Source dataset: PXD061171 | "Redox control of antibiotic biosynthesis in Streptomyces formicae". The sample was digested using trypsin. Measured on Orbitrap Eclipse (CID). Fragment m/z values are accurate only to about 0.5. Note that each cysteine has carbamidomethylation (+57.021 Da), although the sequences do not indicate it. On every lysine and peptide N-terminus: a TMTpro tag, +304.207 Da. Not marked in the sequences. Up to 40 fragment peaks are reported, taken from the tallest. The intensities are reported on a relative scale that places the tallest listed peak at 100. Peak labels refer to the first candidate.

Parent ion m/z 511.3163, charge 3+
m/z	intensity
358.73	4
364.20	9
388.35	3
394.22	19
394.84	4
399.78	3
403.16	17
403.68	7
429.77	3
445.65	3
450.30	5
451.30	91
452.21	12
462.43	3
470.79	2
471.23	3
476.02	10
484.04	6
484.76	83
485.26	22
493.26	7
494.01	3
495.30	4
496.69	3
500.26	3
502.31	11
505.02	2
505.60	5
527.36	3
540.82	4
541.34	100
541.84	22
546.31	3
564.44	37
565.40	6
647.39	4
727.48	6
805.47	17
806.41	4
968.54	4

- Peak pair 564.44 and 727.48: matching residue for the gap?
  For a gap of 163.04, the match is tyrosine (Y), with residue mass 163.06.

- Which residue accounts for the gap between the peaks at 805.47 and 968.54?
  Subtraction gives 163.07, which matches the residue mass of tyrosine (Y) (163.06).

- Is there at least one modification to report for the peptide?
  No, nothing to report.

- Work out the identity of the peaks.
  y1 +K at 451.30; y2 +L at 564.44; y3 +Y at 727.48; y3^2 at 364.20; y4^2 +A at 399.78; b4 at 647.39; b6 +SA at 805.47; b6^2 at 403.16; b7 +Y at 968.54; b7^2 at 484.76; b8^2 +L at 541.34; b6-H2O^2 at 394.22; b7-H2O^2 at 476.02; y1+i at 452.21; y2+i at 565.40; b6+i at 806.41

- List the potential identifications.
  ASALSAYLK
Confidence: 99%
Runners-up: none found

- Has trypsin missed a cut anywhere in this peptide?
  Zero missed sites.